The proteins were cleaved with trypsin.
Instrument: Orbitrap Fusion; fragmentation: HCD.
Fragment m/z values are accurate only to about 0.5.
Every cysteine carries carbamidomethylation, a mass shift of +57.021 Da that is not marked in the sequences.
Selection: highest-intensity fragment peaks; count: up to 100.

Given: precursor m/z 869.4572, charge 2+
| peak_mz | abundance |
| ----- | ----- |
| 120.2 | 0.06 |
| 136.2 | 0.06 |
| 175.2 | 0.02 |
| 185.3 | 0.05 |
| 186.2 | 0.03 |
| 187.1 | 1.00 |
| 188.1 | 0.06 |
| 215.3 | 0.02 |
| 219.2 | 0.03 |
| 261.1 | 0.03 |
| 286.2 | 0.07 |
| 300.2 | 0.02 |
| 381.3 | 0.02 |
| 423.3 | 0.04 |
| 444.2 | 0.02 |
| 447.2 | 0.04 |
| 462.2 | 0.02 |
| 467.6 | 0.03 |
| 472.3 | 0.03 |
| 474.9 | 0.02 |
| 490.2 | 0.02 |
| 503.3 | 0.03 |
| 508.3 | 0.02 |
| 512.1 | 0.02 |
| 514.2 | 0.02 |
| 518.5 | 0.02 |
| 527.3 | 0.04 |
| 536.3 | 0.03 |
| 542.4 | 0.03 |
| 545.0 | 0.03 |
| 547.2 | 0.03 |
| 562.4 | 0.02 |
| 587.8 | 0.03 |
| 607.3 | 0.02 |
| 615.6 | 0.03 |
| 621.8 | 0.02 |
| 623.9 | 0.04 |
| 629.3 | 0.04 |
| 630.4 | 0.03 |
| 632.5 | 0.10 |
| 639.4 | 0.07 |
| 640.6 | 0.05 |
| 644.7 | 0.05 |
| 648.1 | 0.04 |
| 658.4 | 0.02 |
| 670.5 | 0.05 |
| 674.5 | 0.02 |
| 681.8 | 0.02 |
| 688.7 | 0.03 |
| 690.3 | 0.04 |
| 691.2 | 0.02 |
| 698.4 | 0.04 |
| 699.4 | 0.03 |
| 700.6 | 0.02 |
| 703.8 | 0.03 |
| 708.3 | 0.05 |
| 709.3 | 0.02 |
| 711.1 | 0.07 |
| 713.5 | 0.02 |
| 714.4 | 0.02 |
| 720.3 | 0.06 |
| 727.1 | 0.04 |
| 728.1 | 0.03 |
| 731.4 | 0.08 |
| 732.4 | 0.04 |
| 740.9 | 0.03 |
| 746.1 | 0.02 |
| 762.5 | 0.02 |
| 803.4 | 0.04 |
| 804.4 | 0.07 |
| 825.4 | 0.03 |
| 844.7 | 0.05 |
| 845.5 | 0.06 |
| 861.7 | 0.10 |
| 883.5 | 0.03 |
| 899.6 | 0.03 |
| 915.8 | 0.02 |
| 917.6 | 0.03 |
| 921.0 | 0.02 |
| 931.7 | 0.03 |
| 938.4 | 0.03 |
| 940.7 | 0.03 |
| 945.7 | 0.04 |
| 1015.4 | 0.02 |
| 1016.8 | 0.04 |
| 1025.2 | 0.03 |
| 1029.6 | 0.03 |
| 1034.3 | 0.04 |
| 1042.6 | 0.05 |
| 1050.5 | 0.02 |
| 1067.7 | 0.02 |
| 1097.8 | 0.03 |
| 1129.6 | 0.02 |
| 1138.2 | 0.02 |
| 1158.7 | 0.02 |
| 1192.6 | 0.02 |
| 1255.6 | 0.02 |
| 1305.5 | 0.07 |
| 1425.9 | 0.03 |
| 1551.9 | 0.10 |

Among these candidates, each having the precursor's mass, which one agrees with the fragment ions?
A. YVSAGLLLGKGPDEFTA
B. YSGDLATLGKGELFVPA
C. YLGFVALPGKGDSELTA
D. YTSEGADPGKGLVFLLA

The answer is B, YSGDLATLGKGELFVPA. Series b and y, matched ions: 6 for A, 14 for B, 6 for C and 8 for D.

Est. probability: 0.99
Peaks accounted for: y2 (187.1), b15 (1551.9), y3 (286.2), immonium F (120.2), b7 (708.3), b7-H2O (690.3), b4 (423.3), b8-H2O (803.4), y7 (732.4), b5 (536.3), b12 (1192.6), b7-H2O M+1 (691.2), a5 (508.3), b6 (607.3), b7 M+1 (709.3)